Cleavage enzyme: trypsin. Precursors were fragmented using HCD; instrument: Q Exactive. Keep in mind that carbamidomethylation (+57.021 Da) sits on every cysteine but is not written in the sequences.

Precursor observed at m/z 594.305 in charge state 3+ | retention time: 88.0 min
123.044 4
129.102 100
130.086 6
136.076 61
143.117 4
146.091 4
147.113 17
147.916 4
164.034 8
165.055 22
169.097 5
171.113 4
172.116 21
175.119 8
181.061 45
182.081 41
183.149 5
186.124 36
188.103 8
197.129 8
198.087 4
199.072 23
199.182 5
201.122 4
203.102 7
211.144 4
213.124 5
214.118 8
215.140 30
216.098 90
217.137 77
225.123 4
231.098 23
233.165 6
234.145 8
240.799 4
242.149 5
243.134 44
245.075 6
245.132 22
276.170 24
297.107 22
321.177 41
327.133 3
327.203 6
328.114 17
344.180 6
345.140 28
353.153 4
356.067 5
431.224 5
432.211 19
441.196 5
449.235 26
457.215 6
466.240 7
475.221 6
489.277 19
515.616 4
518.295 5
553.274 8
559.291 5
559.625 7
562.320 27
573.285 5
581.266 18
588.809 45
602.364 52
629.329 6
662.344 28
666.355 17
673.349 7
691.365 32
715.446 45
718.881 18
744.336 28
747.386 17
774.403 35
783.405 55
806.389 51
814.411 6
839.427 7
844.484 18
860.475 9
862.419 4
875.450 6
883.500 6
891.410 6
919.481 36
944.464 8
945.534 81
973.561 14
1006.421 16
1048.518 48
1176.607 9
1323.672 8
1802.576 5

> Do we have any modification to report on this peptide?
No, nothing to report.

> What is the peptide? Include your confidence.
SQELFKELDEIQSSK
Estimated confidence: secure

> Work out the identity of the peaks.
y1 +K at 147.11 | y2 +S at 234.15 | y3 +S at 321.18 | y4 +Q at 449.24 | y4^2 at 225.12 | y5 +I at 562.32 | y6 +E at 691.37 | y7 +D at 806.39 | y8 +L at 919.48 | y9 +E at 1048.52 | y10 +K at 1176.61 | y10^2 at 588.81 | y11 +F at 1323.67 | y11^2 at 662.34 | y12^2 +L at 718.88 | y13^2 +E at 783.41 | b2 +SQ at 216.10 | b3 +E at 345.14 | y1-H2O at 129.10 | y1-NH3 at 130.09 | y4-H2O at 431.22 | y4-NH3 at 432.21 | y6-H2O at 673.35 | y13-H2O^2 at 774.40 | b2-H2O at 198.09 | b2-NH3 at 199.07 | b3-H2O at 327.13 | b3-NH3 at 328.11 | b4-NH3 at 441.20 | a2 at 188.10 | internal ELFK at 518.30

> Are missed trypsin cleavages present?
1; cleavage was missed after K6.

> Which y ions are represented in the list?
y1, y2, y3, y4, y5, y6, y7, y8, y9, y10, y11, y12 and y13.

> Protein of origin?
(S)-3-amino-2-methylpropionate transaminase (NEMVEDRAFT_v1g227385, A7SPT6), residues 10 to 24.